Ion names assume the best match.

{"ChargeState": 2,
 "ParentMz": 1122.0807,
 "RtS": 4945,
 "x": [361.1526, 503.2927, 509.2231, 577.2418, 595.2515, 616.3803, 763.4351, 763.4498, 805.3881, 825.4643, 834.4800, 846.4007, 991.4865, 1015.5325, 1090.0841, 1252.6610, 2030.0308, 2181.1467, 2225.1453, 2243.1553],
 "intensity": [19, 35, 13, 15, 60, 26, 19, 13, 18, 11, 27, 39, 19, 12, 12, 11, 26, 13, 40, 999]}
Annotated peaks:
| m/z | ion |
|---|---|
| 503.2927 | y5 |
| 616.3803 | y6 |
| 763.4498 | y7 |
| 834.4800 | y8 |
| 1252.6610 | y12 |
| 2030.0308 | y19 |
| 1015.5325 | y19 2+ |
| 361.1526 | b3 |
| 595.2515 | b5 |
| 805.3881 | b7 |
| 991.4865 | b9 |
| 577.2418 | b5-H2O |
| 1090.0841 | p-CH4SO 2+ |
| 2243.1553 | p |
Candidates:
1. NVM[Oxidation]FSPLSVSM[Oxidation]ALAFLSLGAR: 0.90
Modified residues: oxidation on M3 and oxidation on M11 | Elemental formula: C100H163N25O29S2 | Calculated monoisotopic mass: 2242.1490 Da | Precursor error: -1.0 ppm | Matched intensity: 91% | Backbone bonds with an ion: 9 of 20 | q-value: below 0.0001 | Precursor neutral mass: 2242.147 Da

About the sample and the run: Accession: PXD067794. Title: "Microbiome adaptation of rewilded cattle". Organism(s): Bos taurus. Sample details: material: feces; setting: rewilded free-ranging herd, forest and coastal foraging; extract: microbial cell protein, in-gel tryptic digest. Peptides were produced with trypsin as the protease. Instrument used: timsTOF Pro.